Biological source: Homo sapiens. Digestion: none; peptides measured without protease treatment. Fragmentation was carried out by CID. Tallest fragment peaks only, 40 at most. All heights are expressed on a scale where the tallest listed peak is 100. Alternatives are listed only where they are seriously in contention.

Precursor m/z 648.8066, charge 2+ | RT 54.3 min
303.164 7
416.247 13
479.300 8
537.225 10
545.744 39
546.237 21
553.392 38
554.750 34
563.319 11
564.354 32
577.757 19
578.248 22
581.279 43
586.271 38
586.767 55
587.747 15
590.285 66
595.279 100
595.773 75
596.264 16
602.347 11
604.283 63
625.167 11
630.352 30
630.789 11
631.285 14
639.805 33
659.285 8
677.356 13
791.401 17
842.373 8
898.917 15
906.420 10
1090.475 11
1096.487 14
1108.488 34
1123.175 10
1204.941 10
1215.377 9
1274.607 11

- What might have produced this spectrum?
  1) LSSKFNNDDSVA: 0.99

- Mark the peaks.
  1096.487 (y10) | 416.247 (b4) | 563.319 (b5) | 677.356 (b6) | 791.401 (b7) | 906.420 (b8) | 1108.488 (b10) | 554.750 (b10^2) | 604.283 (b11^2) | 1090.475 (b10-18) | 545.744 (b10-18^2) | 546.237 (b10-17^2) | 595.279 (b11-18^2) | 595.773 (b11-17^2) | 639.805 (p-18^2) | 303.164 (internal-SSK)

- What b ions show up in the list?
  b4, b5, b6, b7, b8, b10 and b11.

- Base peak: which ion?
  m/z 595.279 is assigned as b11-18^2, that is, the first 11 residues (LSSKFNNDDSV), charge 2+ after loss of water.